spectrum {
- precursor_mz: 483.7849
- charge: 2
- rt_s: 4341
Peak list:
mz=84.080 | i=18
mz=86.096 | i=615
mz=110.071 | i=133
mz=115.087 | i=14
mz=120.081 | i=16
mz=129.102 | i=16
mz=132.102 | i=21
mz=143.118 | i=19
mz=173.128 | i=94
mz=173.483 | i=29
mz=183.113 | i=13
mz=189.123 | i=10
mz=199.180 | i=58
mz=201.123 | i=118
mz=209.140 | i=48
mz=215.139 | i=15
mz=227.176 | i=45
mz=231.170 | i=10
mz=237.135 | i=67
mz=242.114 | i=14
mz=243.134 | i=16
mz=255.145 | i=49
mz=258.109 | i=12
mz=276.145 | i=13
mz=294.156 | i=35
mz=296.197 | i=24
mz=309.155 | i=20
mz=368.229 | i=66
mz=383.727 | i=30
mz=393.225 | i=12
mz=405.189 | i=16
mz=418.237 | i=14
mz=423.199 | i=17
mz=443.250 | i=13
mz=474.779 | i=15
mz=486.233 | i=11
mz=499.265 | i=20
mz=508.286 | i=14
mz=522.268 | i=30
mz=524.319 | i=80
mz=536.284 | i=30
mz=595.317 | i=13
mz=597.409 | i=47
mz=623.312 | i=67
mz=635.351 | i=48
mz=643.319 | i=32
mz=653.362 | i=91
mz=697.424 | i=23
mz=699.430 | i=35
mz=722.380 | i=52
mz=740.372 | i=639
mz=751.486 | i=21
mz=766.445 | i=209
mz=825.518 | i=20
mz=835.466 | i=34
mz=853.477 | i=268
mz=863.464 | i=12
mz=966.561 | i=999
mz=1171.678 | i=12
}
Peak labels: 132.102 y1+, 231.170 y2+, 368.229 y3+, 524.319 y5+, 653.362 y6+, 766.445 y7+, 383.727 y7++, 853.477 y8+, 201.123 b2+, 443.250 b4+, 835.466 b8+, 418.237 b8++, 635.351 y6-H2O+, 183.113 b2-H2O+, 296.197 b3-H2O+, 173.128 a2+, 474.779 precursor-H2O++, 966.561 precursor+, 209.140 int VH-CO, 215.139 int LE-CO, 237.135 int VH, 243.134 int LE, 294.156 int GVH, 393.225 int GVHV, 423.199 int EGVH, 86.096 imm(L/I), 110.071 imm(H)
Shortlist:
  ISLEGVHVI (0.99)
Calculated mass: 965.5546 Da | Mass error: +0.7 ppm | Bonds covered: 7 of 8 | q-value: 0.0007 | From protein: FERM domain-containing protein 8 (FRMD8, Q9BZ67) | Location: 296-304 | Species: Homo sapiens | Measured neutral mass: 965.555 Da

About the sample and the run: This one is from Homo sapiens. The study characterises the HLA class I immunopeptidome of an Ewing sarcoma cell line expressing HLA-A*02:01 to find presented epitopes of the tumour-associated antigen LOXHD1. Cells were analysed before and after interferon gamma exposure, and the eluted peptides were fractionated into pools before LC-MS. The sample: run type: fraction series; strain: SK-N-MC expressing HLA-A*02:01; material: cells; health: Ewing sarcoma; treatment: untreated; extract: HLA class I peptides (bb7.2 immunoprecipitation); fraction: 5. No protease was used to prepare these peptides. The spectra were recorded on Orbitrap Fusion.